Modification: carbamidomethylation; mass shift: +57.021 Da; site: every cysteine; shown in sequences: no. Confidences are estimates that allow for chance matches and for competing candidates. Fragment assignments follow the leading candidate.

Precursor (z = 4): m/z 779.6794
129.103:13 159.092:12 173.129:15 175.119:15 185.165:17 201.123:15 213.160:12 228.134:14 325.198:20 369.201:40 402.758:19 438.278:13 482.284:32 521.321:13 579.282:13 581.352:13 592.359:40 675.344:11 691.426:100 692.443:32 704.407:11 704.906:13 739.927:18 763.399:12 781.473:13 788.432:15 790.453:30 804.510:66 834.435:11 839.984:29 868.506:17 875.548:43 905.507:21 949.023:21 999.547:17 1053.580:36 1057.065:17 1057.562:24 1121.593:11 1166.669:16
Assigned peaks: 175.119 y1 +R; 369.201 y3 +GH; 482.284 y4 +L; 581.352 y5 +V; 781.473 y7 +SL; 868.506 y8 +S; 1053.580 y10 +GQ; 1166.669 y11 +L; 704.407 y13++ +LQ; 739.927 y14++ +A; 790.453 y15++ +T; 839.984 y16++ +V; 905.507 y17++ +M; 949.023 y18++ +S; 999.547 y19++ +T; 1057.065 y20++ +D; 325.198 b3 +PAR; 521.321 b5 +PV; 592.359 b6 +A; 691.426 b7 +V; 804.510 b8 +L; 402.758 b8++; 875.548 b9 +A; 438.278 b9++; 173.129 int(VT-CO); 185.165 int(VL-CO); 201.123 int(VT); 213.160 int(VL); 704.906 y13++ isotope; 1057.562 y20++ isotope
Interpretation: PARPVAVLAQDTSMVTALQLGQSSLVLGHR [confident]
Modified residues: none; Formula: C135H231N41O41S; Monoisotopic mass: 3114.6972 Da; Mass error: -2.8 ppm; Share of listed intensity explained: 84%; Protein match: Nuclear pore membrane glycoprotein 210 (NUP210, Q8TEM1); Protein's organism: Homo sapiens

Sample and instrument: Sample species: Homo sapiens. Fragment ions were generated by HCD.